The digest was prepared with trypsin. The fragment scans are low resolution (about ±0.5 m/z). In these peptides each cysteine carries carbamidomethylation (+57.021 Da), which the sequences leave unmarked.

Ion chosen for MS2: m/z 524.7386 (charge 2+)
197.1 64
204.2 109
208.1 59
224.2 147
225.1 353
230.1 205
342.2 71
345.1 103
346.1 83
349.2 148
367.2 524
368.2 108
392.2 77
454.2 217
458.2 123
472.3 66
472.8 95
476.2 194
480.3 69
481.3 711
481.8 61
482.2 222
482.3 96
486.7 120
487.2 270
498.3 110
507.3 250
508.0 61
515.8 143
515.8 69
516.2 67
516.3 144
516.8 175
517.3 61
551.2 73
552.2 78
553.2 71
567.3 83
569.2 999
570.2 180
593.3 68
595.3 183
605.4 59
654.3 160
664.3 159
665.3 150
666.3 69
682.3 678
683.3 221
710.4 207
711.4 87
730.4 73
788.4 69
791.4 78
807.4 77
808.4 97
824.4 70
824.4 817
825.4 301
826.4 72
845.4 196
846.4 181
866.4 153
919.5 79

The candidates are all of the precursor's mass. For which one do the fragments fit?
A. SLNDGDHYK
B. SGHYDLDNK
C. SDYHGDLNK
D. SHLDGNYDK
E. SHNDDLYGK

The answer is E.

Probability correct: 0.99
Ions assigned:
- 204.2: y2
- 367.2: y3
- 480.3: y4
- 595.3: y5
- 710.4: y6
- 824.4: y7
- 481.3: y8²⁺
- 225.1: b2
- 454.2: b4
- 569.2: b5
- 682.3: b6
- 845.4: b7
- 349.2: y3-H2O
- 807.4: y7-NH3
- 472.3: y8-H2O²⁺
- 208.1: b2-NH3
- 551.2: b5-H2O
- 552.2: b5-NH3
- 664.3: b6-H2O
- 197.1: a2
- 654.3: a6
- 515.8: precursor-H2O²⁺
- 368.2: y3 13C
- 570.2: b5 13C
- 683.3: b6 13C
- 711.4: y6 13C
- 825.4: y7 13C